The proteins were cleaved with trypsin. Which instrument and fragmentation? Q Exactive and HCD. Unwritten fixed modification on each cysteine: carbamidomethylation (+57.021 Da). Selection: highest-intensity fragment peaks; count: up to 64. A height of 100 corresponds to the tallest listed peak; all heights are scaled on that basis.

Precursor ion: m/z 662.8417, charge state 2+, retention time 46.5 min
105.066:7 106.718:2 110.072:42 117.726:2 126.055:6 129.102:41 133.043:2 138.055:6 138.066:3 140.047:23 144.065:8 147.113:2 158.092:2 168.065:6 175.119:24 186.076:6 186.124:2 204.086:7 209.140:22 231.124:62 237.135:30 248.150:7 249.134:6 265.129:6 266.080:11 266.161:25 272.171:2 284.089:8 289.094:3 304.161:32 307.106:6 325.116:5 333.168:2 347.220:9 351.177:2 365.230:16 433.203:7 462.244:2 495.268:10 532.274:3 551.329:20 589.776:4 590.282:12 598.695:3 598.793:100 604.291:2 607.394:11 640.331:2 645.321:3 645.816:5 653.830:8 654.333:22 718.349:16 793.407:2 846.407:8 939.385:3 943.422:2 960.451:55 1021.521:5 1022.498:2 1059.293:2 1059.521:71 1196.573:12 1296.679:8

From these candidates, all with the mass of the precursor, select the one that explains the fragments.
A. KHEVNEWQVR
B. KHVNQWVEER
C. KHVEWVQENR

B fits best. Matched b and y ions by option: 5 for A, 14 for B and 8 for C.

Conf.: very strong, 99%
Fragment matches: y9^2 at 598.79, y8 at 1059.52, y7 at 960.45, imm(H) at 110.07, y2 at 304.16, int HV at 237.14, b2 at 266.16, y1 at 175.12, prec-NH3^2 at 654.33, int HV-CO at 209.14, y5 at 718.35, b3 at 365.23, y9-NH3^2 at 590.28, y9 at 1196.57, b3-H2O at 347.22, y6 at 846.41, prec-H2O^2 at 653.83, b2-H2O at 248.15, y3 at 433.20, b2-NH3 at 249.13, b8 at 1021.52, y4 at 532.27, y7-NH3 at 943.42, int HVN at 351.18, y1-NH3 at 158.09, b4-NH3 at 462.24, b6 at 793.41